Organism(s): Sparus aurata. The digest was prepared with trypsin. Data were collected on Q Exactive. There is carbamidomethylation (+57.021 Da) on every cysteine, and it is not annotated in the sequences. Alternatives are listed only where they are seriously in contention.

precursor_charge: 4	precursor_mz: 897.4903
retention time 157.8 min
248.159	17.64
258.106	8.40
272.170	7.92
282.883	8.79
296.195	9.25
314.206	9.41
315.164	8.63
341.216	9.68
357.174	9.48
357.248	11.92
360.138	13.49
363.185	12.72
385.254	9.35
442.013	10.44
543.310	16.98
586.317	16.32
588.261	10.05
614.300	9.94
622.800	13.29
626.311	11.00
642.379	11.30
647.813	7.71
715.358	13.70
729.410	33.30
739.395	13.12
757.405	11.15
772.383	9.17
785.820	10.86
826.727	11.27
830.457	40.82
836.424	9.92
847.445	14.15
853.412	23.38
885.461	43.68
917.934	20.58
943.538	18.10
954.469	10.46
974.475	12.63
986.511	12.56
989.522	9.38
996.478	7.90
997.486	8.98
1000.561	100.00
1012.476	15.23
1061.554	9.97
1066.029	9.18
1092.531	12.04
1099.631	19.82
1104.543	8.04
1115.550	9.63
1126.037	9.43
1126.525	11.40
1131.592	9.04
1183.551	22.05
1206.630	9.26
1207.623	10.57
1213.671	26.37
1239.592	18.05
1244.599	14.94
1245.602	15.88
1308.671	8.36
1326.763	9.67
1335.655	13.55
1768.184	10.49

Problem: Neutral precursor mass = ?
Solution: Neutral mass: 3585.932 Da; formula: (m/z − 1.00728) × 4.

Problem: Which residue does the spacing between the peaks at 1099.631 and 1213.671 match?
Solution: The spacing of 114.040 matches asparagine (N), whose residue mass is 114.043.

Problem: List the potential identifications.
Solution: TGEGKIEGITEEFSNLELLSLINVGLTSVADIPK
Match probability: 0.90

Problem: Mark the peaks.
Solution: 296.20 internal LLS-H2O, 314.21 internal LLS, 315.16 internal EGK, 341.22 internal LIN, 357.17 internal NLE, 357.25 y3, 360.14 internal TEE, 543.31 y5, 586.32 b6, 622.80 b12²⁺, 642.38 y6, 715.36 b7, 729.41 y7, 772.38 b8, 830.46 y8, 853.41 b16²⁺, 885.46 b9, 917.93 b17²⁺, 943.54 y9, 974.48 b18²⁺, 986.51 b10, 1000.56 y10, 1099.63 y11, 1115.55 b11, 1213.67 y12, 1244.60 b12, 1245.60 b12+i, 1326.76 y13